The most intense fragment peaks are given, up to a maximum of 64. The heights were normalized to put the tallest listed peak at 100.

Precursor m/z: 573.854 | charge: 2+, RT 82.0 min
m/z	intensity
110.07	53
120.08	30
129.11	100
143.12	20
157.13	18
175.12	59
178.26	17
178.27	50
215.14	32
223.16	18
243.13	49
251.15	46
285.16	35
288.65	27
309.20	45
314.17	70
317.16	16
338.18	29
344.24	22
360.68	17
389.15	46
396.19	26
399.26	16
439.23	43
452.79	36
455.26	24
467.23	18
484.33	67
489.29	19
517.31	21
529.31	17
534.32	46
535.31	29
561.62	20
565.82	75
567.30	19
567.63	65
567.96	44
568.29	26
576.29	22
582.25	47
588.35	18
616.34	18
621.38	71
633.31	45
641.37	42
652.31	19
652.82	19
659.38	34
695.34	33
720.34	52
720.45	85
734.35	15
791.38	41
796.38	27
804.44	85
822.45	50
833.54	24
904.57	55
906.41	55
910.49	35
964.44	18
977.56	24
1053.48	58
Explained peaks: 175.12 = y1 +R, 484.33 = y4 +PLV, 621.38 = y5 +H, 720.45 = y6 +V, 833.54 = y7 +I, 904.57 = y8 +A, 452.79 = y8^2, 517.31 = y9^2 +E, 243.13 = b2 +LE, 314.17 = b3 +A, 215.14 = a2, 110.07 = imm H
Peptide: LEAIVHPLVR
Match confidence: 99%
Elemental formula: C53H91N15O13; Monoisotopic mass: 1145.6921 Da; Explained intensity: 26%; Backbone bonds with an ion: 7 of 9; Species: Rhizobium etli; Measured neutral mass: 1145.693 Da; Order not fixed by the main ion series: P7-V9
Further peaks fit a co-eluting peptide: GELHC[Carbamidomethyl]VGATTLDEYR (3+, m/z 574.27): 338.18 = y2, 467.23 = y3, 582.25 = y4, 695.34 = y5, 796.38 = y6

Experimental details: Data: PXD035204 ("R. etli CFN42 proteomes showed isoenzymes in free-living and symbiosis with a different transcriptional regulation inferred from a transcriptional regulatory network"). Organism: Rhizobium etli CFN 42. Experimental condition: strain: CFN42; material: free-living cells; setting: free-living culture; time: 6 h growth; medium: minimal medium with ammonium chloride and succinate. Proteolysis: trypsin. Mass spectrometer: LTQ. Fragmentation method: HCD.